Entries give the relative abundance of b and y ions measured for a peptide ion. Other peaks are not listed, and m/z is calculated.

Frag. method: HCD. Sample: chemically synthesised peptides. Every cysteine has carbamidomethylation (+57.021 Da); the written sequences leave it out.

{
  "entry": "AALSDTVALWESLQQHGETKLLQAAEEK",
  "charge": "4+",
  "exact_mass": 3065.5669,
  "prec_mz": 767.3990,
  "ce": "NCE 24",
  "masses": [143.081, 147.113, 256.166, 276.155, 343.198, 405.198, 451.253, 458.225, 476.235, 485.260, 515.301, 527.946, 547.272, 559.272, 565.824, 570.632, 608.327, 630.346, 637.337, 658.341, 658.856, 675.331, 680.352, 727.386, 729.378, 742.378, 780.073, 788.415, 791.415, 798.088, 803.752, 836.775, 842.462, 855.444, 864.454, 870.457, 901.499, 908.799, 911.987, 937.810, 955.503, 975.505, 999.184, 1020.024, 1028.541, 1113.063, 1157.584, 1169.605, 1205.124, 1254.658],
  "heights": [50.8, 2.3, 49.6, 9.9, 23.3, 1.0, 0.6, 11.2, 1.3, 0.6, 0.6, 0.5, 2.0, 9.6, 5.2, 2.4, 3.3, 2.9, 9.4, 10.9, 4.7, 3.2, 15.5, 20.8, 7.7, 51.2, 30.8, 3.3, 4.0, 2.5, 74.3, 25.9, 5.4, 6.0, 1.7, 22.0, 2.1, 38.5, 3.5, 100.0, 10.0, 45.3, 3.6, 12.2, 1.1, 17.9, 0.7, 8.0, 9.0, 1.2],
  "ion": ["b2+", "y1+", "b3+", "y2+", "b4+", "y3+", "y8++", "b5+", "y4+", "y13+++", "y9++", "y14+++", "y5+", "b6+", "y10++", "y15+++", "y16+++", "y11++", "y17+++", "b7+", "y12++", "y6+", "y18+++", "y13++", "b8+", "y19+++", "y20+++", "y7+", "y14++", "b22+++", "y21+++", "y22+++", "b9+", "y15++", "b24+++", "y23+++", "y8+", "y24+++", "y16++", "y25+++", "y17++", "y26+++", "y27+++", "y18++", "b10+", "y19++", "b11+", "y20++", "y21++", "y22++"]
}

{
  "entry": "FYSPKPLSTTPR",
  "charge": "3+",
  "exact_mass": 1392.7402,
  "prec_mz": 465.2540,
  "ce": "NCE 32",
  "masses": [136.589, 175.119, 187.113, 272.172, 311.139, 373.219, 386.222, 398.171, 450.269, 474.267, 498.795, 542.311, 561.299, 623.843, 674.383, 771.436, 899.531, 996.584],
  "heights": [0.2, 4.2, 0.4, 6.5, 10.4, 4.1, 10.1, 1.8, 16.2, 7.5, 9.2, 25.2, 19.9, 6.0, 8.3, 100.0, 6.7, 2.9],
  "ion": ["y2++", "y1+", "y3++", "y2+", "b2+", "y3+", "y7++", "b3+", "y8++", "y4+", "y9++", "y10++", "y5+", "y11++", "y6+", "y7+", "y8+", "y9+"]
}

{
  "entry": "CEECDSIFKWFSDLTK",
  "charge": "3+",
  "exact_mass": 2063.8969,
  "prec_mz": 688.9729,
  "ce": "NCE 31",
  "masses": [147.113, 248.160, 290.081, 361.245, 419.123, 512.777, 563.304, 686.369, 710.372, 743.882, 781.213, 823.898, 888.419, 896.451, 952.940, 1024.546, 1171.615],
  "heights": [51.8, 11.2, 38.8, 27.7, 9.7, 14.2, 30.2, 27.5, 37.9, 29.3, 9.5, 55.0, 100.0, 89.9, 43.4, 13.7, 25.7],
  "ion": ["y1+", "y2+", "b2+", "y3+", "b3+", "y8++", "y5+", "y11++", "y6+", "y12++", "b6+", "y13++", "y14++", "y7+", "y15++", "y8+", "y9+"]
}

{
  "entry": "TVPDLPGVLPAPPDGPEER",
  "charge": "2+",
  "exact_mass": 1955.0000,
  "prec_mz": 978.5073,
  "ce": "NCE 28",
  "masses": [175.119, 201.123, 298.176, 526.287, 587.278, 623.340, 715.867, 772.409, 829.923, 878.449, 896.411, 927.983, 967.448, 1064.501, 1177.585, 1333.675, 1369.736, 1430.727],
  "heights": [19.5, 17.5, 18.2, 13.3, 48.7, 17.7, 29.6, 7.8, 19.3, 54.7, 48.8, 15.0, 11.4, 100.0, 34.5, 35.7, 21.2, 47.9],
  "ion": ["y1+", "b2+", "b3+", "b5+", "y5+", "b6+", "y14++", "y15++", "y16++", "y17++", "y8+", "y18++", "y9+", "y10+", "y11+", "y13+", "b14+", "y14+"]
}